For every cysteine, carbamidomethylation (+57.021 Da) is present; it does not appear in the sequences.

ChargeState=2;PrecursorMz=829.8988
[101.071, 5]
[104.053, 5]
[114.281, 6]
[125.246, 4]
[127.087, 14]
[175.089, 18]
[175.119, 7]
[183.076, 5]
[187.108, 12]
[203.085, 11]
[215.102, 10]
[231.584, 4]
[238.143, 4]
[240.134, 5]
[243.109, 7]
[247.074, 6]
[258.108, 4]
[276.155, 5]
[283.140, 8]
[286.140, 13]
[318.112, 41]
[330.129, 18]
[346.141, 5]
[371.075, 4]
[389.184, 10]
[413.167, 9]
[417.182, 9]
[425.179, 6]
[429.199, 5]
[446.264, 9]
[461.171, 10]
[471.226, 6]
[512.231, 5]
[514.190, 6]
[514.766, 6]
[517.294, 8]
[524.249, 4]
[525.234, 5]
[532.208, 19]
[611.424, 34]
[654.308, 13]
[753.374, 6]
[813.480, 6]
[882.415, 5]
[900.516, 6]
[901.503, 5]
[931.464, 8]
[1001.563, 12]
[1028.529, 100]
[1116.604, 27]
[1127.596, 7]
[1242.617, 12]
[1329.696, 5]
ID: AMDVDVPGEEVAAVEK 0.99
Modifications: none | Molecular formula: C70H115N17O27S | Calculated mass: 1657.7869 Da | Intensity explained: 60% | Cleavages seen: 9 of 15 | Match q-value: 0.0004 | Measured neutral mass: 1657.783 Da
Labelled peaks: 1028.529 (y10+); 318.112 (b3+); 532.208 (b5+); 330.129 (internal DVD); 175.089 (a2+); 187.108 (internal DV-CO); 1242.617 (y12+); 203.085 (b2+); 215.102 (internal DV); 389.184 (a4+); 461.171 (internal MDVD); 413.167 (internal PGEE); 417.182 (b4+); 446.264 (y4+); 931.464 (y9+); 517.294 (y5+); 1127.596 (y11+); 247.074 (internal MD); 514.766 (y10++); 514.190 (b5-H2O+); 104.053 (Imm-M); 429.199 (internal DVDV); 276.155 (y2+); 512.231 (internal PGEEV); 346.141 (internal MDV)
Probably mixed in: EAGANVDTSSDPLLLR, charge 2, m/z 829.43; its peaks: 175.119 (y1+); 258.108 (b3+); 611.424 (y5+); 813.480 (y7+); 900.516 (y8+); 1001.563 (y9+); 1329.696 (y12+)

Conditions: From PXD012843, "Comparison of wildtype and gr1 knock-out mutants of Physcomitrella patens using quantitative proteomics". Sample origin: Physcomitrium patens. Conditions of this sample: material: protonema; treatment: low light; mixed genotypes: wild type background (plastid roGFP2 sensor line) and gr1 knockout. The protease used was trypsin. MS/MS on Q Exactive, fragmentation by HCD.